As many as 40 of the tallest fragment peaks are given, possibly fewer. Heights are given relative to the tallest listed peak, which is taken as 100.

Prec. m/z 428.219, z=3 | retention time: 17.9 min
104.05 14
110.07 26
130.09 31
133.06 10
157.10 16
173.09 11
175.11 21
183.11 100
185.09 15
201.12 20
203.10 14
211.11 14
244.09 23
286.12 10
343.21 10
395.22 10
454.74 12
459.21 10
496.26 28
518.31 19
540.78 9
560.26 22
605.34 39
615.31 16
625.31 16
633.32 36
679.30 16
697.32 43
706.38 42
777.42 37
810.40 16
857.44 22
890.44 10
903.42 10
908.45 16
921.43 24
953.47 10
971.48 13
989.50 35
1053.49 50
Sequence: TTATMATSGSARK - confident
Mods: none
Theoretical neutral mass: 1281.6347 Da
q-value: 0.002
Species: Homo sapiens
Observed mass: 1281.635 Da
Order not shown by the fragments: A3-T4, G9-K13
What each peak is: Imm-M at 104.05, y1-17 at 130.09, a2 at 175.11, b2-18 at 185.09, b2 at 203.10, y9^2+ at 454.74, y5 at 518.31, y11^2+ at 540.78, b12-17^2+ at 560.26, y6 at 605.34, y7 at 706.38, y8 at 777.42, y9-18 at 890.44, y9 at 908.45

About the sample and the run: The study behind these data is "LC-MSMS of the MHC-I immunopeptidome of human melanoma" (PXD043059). The specimen is from Homo sapiens. Recorded for this sample: extract: MHC class I immunoprecipitated peptides. Take into account that no protease digestion was applied to these peptides. The measurements were made on orbitrap.